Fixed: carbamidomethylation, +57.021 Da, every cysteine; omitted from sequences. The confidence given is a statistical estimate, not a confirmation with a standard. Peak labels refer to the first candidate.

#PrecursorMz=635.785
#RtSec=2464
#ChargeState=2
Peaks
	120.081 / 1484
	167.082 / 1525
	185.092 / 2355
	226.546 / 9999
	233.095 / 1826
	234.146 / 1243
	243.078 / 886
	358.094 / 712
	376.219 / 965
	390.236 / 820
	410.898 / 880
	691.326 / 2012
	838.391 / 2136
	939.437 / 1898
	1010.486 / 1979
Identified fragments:
| m/z | ion |
|---|---|
| 838.391 | y8 |
| 691.326 | y7 |
| 1010.486 | y10 |
| 939.437 | y9 |
| 233.095 | a2 |
| 120.081 | immonium F |
| 234.146 | y2 |
| 243.078 | b2-H2O |
| 390.236 | y4 |
Proposed sequence: EMATFDDAGVSK
Estimated probability: 0.99
Elemental formula: C53H83N13O21S | Share of listed intensity explained: 46% | Bond coverage: 6 of 11 | Neutral mass: 1269.555 Da

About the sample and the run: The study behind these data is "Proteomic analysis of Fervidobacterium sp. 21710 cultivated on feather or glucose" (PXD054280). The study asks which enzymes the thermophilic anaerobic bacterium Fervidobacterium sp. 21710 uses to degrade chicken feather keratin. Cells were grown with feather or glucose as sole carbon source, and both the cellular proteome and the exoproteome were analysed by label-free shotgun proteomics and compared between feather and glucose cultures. Conditions of this sample: organism: Fervidobacterium sp; strain: DSM 21710; genome: CP126500. Cleaved with trypsin. Instrument of acquisition: Orbitrap Exploris 480.